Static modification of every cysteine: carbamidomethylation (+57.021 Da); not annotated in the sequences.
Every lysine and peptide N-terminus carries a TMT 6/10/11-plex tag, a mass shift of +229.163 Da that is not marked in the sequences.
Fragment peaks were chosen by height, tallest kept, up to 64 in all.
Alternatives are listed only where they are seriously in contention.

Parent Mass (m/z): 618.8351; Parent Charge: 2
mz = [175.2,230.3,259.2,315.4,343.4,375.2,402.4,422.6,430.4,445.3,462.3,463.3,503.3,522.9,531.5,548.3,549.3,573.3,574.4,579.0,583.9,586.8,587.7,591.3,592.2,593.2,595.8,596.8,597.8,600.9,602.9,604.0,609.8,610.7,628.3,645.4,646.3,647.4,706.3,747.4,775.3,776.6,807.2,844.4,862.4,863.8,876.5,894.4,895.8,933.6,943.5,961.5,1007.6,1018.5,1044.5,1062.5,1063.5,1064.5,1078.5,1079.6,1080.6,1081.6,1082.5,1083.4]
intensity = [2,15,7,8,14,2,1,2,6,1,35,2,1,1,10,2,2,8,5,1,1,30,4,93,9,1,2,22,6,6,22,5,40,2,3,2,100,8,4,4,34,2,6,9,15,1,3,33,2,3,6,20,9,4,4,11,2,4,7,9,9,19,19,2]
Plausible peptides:
1. LSTDESVTR | 0.99
PTMs: only the fixed ones
Elemental formula: C48[13C]4H90N13[15N]O20
Share of listed intensity explained: 67%
Bond coverage: 8 of 8
Assigned peaks: 375.2 = y3 | 462.3 = y4 | 591.3 = y5 | 706.3 = y6 | 807.2 = y7 | 894.4 = y8 | 343.4 = b1 | 430.4 = b2 | 646.3 = b4 | 775.3 = b5 | 862.4 = b6 | 961.5 = b7 | 1062.5 = b8 | 259.2 = y2-NH3 | 573.3 = y5-H2O | 876.5 = y8-H2O | 628.3 = b4-H2O | 844.4 = b6-H2O | 943.5 = b7-H2O | 1044.5 = b8-H2O | 315.4 = a1 | 503.3 = a3 | 747.4 = a5 | 933.6 = a7 | 609.8 = prec-H2O++ | 463.3 = y4 iso1 | 592.2 = y5 iso1 | 647.4 = b4 iso1 | 1063.5 = b8 iso1

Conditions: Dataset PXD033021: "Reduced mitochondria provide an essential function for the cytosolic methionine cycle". Taxon: Paratrimastix pyriformis. Enzyme: trypsin. Instrument: Orbitrap Fusion (fragmentation by CID). MS2 resolution: low (0.5 m/z tolerance).